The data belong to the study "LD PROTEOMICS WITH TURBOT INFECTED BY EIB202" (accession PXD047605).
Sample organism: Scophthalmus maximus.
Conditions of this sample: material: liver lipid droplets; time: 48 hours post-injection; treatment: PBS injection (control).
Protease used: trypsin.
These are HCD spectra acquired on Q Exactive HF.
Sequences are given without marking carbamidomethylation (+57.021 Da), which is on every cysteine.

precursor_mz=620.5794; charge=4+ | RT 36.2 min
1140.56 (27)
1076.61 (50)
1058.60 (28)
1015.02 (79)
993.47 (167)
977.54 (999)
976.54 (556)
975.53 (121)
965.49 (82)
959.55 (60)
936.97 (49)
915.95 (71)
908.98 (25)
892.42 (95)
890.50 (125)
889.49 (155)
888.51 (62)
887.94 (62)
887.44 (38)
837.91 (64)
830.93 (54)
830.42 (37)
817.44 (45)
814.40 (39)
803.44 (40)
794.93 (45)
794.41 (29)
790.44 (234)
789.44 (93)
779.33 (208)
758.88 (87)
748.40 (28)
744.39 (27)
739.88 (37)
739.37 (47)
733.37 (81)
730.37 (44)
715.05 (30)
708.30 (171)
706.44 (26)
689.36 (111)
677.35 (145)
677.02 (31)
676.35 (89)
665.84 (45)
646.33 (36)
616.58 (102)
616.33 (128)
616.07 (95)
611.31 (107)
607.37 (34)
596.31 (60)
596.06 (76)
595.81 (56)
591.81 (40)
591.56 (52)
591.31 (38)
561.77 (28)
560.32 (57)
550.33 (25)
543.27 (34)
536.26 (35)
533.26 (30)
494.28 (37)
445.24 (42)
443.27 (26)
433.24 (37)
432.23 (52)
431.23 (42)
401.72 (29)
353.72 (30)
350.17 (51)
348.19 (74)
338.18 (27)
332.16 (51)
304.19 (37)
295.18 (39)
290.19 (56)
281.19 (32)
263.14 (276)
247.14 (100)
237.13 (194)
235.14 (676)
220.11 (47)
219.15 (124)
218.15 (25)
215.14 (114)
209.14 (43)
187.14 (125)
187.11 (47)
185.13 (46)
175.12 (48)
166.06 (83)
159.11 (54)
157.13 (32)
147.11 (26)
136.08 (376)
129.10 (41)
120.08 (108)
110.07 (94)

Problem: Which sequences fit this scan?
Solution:
- VHTIVVSVQHDDFISLEEQKR [99%]

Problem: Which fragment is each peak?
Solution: 175.12 y1, 560.32 y4, 689.36 y5, 401.72 y6^2, 889.49 y7, 445.24 y7^2, 758.88 y12^2, 915.95 y15^2, 965.49 y16^2, 1015.02 y17^2, 677.02 y17^3, 748.40 y19^3, 595.81 y20^4, 237.13 b2, 338.18 b3, 550.33 b5, 665.84 b12^2, 739.37 b13^2, 814.40 y13-NH3^2, 730.37 b13-H2O^2, 830.42 b15-H2O^2, 830.93 b15-NH3^2, 209.14 a2, 616.07 p-H2O^4, 616.33 p-NH3^4, 110.07 imm. H, 120.08 imm. F, 596.06 y20^4 isotope, 596.31 y20^4 2nd isotope, 616.58 p-NH3^4 isotope
Probable second peptide in the scan: YVSVITDEIAK (2+), giving 147.11 y1, 218.15 y2, 263.14 b2, 350.17 b3, 676.35 y6, 789.44 y7, 888.51 y8, 975.53 y9